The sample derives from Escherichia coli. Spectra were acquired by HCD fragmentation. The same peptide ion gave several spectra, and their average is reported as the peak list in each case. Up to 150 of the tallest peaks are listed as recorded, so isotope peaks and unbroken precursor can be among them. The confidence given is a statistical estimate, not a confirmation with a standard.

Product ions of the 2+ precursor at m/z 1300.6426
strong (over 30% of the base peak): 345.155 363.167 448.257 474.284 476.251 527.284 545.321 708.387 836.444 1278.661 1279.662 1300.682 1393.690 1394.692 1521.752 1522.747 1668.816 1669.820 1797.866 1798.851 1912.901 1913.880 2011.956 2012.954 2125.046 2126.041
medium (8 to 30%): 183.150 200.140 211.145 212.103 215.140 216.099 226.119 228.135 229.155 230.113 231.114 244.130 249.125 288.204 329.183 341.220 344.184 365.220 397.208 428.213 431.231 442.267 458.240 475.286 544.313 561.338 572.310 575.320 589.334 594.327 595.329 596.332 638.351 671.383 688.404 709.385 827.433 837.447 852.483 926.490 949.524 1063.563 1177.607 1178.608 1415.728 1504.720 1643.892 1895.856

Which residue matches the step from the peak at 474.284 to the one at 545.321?
The match is alanine (A): gap 71.037, residue mass 71.037.

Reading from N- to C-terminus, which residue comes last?
Arginine [R].

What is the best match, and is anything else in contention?
- FTNILVDEFQDTNNIQYAWIR (0.99)

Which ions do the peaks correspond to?
  288.204 y2
  474.284 y3
  545.321 y4
  708.387 y5
  836.444 y6
  949.524 y7
  1063.563 y8
  1177.607 y9
  1278.661 y10
  1393.690 y11
  1521.752 y12
  1668.816 y13
  1797.866 y14
  1912.901 y15
  2011.956 y16
  2125.046 y17
  249.125 b2
  363.167 b3
  476.251 b4
  589.334 b5
  688.404 b6
  1504.720 y12-NH3
  1895.856 y15-NH3
  231.114 b2-H2O
  345.155 b3-H2O
  458.240 b4-H2O
  572.310 b5-NH3
  671.383 b6-NH3
  448.257 a4
  561.338 a5
  200.140 NI-CO internal
  216.099 TN internal
  228.135 NI internal
  329.183 TNI internal
  341.220 NIL internal
  442.267 TNIL internal
  475.286 y3 M+1
  709.385 y5 M+1
  837.447 y6 M+1
  1178.608 y9 M+1
  1279.662 y10 M+1
  1394.692 y11 M+1
  1522.747 y12 M+1
  1669.820 y13 M+1
  1798.851 y14 M+1
  1913.880 y15 M+1
  2012.954 y16 M+1
  2126.041 y17 M+1